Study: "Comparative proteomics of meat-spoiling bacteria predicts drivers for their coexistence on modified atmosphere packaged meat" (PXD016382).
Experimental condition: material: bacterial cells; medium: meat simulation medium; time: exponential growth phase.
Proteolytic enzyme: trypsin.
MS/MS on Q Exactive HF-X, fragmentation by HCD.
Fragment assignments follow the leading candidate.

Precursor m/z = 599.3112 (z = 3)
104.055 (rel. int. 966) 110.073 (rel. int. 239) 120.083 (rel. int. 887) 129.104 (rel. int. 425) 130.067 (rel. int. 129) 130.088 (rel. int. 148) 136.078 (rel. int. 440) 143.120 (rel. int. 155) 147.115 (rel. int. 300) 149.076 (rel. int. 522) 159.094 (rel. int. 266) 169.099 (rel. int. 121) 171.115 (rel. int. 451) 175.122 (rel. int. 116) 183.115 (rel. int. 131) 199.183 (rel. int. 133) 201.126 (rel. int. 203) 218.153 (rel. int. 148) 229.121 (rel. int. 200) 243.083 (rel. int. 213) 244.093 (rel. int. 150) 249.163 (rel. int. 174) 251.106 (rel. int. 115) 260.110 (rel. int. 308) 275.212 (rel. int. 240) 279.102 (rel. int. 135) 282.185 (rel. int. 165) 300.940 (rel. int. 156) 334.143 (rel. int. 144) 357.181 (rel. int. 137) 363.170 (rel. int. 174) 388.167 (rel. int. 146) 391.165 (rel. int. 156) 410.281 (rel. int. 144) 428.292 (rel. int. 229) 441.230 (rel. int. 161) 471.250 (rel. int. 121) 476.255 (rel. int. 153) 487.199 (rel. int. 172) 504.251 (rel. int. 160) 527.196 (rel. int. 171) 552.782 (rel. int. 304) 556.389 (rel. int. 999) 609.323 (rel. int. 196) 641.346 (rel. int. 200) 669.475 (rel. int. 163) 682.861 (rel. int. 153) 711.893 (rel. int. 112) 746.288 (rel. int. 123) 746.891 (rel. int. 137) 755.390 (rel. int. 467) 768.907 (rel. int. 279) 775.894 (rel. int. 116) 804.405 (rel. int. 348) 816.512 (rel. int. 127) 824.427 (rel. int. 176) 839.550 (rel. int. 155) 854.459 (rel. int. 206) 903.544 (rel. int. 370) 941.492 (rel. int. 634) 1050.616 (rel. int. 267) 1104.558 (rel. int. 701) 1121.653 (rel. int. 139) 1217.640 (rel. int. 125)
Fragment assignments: 147.115 y1 +K; 275.212 y2 +K; 556.389 y5 +PAI; 669.475 y6 +I; 816.512 y7 +M(ox); 903.544 y8 +S; 1050.616 y9 +F; 1121.653 y10 +A; 768.907 y14++; 260.110 b2 +MQ; 129.104 y1-H2O; 130.088 y1-NH3; 839.550 y8-CH4SO; 824.427 y15-NH3++; 243.083 b2-NH3; 282.185 int IPA; 410.281 int PAIK; 104.055 Imm-M; 120.083 Imm-F; 159.094 Imm-W
Shortlist:
- MQN(deam)GGWAFSM(ox)IPAIKK [0.60]